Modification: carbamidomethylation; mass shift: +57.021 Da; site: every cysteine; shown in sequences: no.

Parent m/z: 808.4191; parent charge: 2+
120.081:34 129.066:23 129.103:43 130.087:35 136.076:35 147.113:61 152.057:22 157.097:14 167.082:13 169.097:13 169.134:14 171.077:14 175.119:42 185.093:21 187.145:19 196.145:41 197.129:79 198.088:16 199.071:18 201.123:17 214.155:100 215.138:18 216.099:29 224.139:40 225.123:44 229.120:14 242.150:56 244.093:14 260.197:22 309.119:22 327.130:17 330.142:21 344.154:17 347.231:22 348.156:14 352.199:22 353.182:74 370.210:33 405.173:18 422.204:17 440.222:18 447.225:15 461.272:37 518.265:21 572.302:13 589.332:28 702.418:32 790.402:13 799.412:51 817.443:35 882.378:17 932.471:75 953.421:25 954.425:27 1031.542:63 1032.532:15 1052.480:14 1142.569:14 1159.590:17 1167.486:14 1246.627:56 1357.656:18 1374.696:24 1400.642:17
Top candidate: QLQSQVDDLQNSIK (99%)
Modifications: none; Mass error: +1.4 ppm; Explained intensity: 61%; Backbone bonds with an ion: 12 of 13; Measured neutral mass: 1614.824 Da
Annotated peaks: 129.103 -> y(1)-H2O; 130.087 -> y(1)-NH3; 147.113 -> y(1); 198.088 -> internal QS-H2O; 201.123 -> internal SI; 214.155 -> a(2); 216.099 -> internal QS; 224.139 -> b(2)-H2O; 225.123 -> b(2)-NH3; 229.120 -> internal DL; 242.150 -> b(2); 260.197 -> y(2); 330.142 -> internal QNS; 347.231 -> y(3); 352.199 -> b(3)-H2O; 353.182 -> b(3)-NH3; 370.210 -> b(3); 440.222 -> b(4)-NH3; 461.272 -> y(4); 572.302 -> y(5)-NH3; 589.332 -> y(5); 702.418 -> y(6); 799.412 -> precursor-H2O^2; 817.443 -> y(7); 932.471 -> y(8); 1031.542 -> y(9); 1142.569 -> y(10)-NH3; 1159.590 -> y(10); 1246.627 -> y(11); 1357.656 -> y(12)-NH3; 1374.696 -> y(12)

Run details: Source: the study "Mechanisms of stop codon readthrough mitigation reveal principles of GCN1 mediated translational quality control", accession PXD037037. Species in the dataset: Caenorhabditis elegans and Homo sapiens. The peptides come from proteins digested with trypsin. Tandem mass spectra were obtained on Q Exactive HF by means of HCD fragmentation.